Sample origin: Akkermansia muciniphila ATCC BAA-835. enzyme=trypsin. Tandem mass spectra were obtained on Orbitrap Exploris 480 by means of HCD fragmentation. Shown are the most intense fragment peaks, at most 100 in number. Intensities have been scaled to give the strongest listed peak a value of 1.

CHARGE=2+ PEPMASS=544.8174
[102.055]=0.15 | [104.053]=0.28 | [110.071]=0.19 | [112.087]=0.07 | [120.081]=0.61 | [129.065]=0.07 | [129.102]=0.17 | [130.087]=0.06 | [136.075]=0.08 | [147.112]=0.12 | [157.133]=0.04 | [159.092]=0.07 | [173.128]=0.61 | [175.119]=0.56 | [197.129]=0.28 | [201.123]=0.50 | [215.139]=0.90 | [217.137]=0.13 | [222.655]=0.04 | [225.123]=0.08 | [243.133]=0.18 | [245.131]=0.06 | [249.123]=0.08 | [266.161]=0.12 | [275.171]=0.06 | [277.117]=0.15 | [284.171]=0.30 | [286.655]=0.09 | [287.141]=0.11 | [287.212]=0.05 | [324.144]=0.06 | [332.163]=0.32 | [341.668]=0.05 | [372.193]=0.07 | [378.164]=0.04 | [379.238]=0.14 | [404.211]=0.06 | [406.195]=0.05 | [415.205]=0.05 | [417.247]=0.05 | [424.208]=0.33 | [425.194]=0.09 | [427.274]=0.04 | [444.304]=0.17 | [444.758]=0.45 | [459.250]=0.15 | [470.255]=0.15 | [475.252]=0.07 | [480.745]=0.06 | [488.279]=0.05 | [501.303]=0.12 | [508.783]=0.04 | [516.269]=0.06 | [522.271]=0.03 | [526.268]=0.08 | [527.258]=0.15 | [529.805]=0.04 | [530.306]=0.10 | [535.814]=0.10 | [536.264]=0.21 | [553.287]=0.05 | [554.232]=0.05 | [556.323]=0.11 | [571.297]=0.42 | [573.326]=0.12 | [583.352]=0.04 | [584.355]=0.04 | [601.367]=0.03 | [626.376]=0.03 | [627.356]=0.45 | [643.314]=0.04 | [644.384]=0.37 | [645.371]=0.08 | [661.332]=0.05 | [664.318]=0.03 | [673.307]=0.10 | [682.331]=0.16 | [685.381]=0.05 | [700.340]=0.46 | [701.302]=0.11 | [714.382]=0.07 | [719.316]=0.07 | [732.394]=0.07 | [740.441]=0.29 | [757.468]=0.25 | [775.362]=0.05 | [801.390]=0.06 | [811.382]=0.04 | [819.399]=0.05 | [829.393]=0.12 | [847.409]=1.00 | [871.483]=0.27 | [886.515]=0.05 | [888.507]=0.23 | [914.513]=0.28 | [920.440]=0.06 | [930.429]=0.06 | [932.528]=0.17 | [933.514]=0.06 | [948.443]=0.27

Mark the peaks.
175.119 is y1+ +R, 444.304 is y3+ +IR, 644.384 is y5+ +AE, 757.468 is y6+ +I, 379.238 is y6++, 888.507 is y7+ +M, 444.758 is y7++, 501.303 is y8++ +L, 201.123 is b2+ +SL, 332.163 is b3+ +M, 914.513 is b8+, 427.274 is y3-NH3+, 556.323 is y4-NH3+, 626.376 is y5-H2O+, 627.356 is y5-NH3+, 740.441 is y6-NH3+, 871.483 is y7-NH3+, 173.128 is a2+, 886.515 is a8+, 535.814 is precursor-H2O++, 102.055 is immonium E, 104.053 is immonium M, 112.087 is immonium R-NH3

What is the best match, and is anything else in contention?
SLMIAEIRR 99%
Probably co-isolated: EFRVEASELPAEGAK, charge 3, m/z 544.95; its peaks: 147.112 is y1+, 275.171 is y3+, 277.117 is b2+, 475.252 is y5+, 661.332 is b5+, 819.399 is b7+, 948.443 is b8+